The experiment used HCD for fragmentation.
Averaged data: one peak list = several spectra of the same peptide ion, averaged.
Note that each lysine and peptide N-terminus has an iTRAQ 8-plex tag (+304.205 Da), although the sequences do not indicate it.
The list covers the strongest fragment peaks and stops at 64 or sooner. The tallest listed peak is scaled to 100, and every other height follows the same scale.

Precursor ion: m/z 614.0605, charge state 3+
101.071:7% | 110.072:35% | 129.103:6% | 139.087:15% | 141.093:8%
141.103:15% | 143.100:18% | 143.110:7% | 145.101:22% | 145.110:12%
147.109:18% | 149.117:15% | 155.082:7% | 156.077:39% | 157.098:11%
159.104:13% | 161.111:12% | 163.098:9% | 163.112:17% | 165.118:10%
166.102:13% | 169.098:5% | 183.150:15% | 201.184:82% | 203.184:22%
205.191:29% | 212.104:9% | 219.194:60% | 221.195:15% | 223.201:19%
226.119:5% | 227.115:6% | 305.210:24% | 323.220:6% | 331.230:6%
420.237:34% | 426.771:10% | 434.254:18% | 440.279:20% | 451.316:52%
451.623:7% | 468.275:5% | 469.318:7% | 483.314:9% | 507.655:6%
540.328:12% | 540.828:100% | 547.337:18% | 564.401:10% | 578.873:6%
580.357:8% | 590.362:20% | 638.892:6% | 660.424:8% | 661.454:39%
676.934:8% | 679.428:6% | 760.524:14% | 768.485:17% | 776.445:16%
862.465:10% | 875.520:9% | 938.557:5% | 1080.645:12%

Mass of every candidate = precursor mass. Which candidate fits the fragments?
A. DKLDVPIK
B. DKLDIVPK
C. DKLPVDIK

Choose A, DKLDVPIK. Counting the matched b and y ions gives 12 for A, 8 for B and 8 for C.

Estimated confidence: 0.99
Annotated peaks:
mz,ion
305.210,cleaved tag
331.230,y3++
420.237,b1
426.771,b2++
451.316,y1
483.314,b3++
540.828,b4++
564.401,y2
590.362,b5++
638.892,b6++
661.454,y3
760.524,y4
1080.645,b4